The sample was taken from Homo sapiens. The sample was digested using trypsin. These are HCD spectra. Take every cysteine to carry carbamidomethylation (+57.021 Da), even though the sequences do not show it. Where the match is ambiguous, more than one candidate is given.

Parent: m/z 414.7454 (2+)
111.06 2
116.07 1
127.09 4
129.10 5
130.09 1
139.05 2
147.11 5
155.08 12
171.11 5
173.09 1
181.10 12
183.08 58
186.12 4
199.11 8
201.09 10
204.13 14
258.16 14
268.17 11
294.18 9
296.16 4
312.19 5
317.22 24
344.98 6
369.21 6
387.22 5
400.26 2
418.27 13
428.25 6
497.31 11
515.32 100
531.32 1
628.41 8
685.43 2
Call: [Acetyl]-TGIPTLGK
How sure: confident
Monoisotopic mass: 827.4753 Da | Mass error: +1.2 ppm | Bond coverage: 7 of 7 | Taxon: Homo sapiens | Measured neutral mass: 827.476 Da | Stretches of unproven order: none
Identified fragments: a_1 116.07, y_1-H2O 129.10, y_1-NH3 130.09, y_1 147.11, internal GI 171.11, a_2 173.09, internal PT-H2O 181.10, b_2-H2O 183.08, y_2-H2O 186.12, internal PT 199.11, b_2 201.09, y_2 204.13, y_5²⁺ 258.16, internal GIP 268.17, internal IPT-H2O 294.18, b_3-H2O 296.16, internal IPT 312.19, y_3 317.22, internal GIPT 369.21, y_4-H2O 400.26, y_4 418.27, y_5-H2O 497.31, y_5 515.32, y_6 628.41, y_7 685.43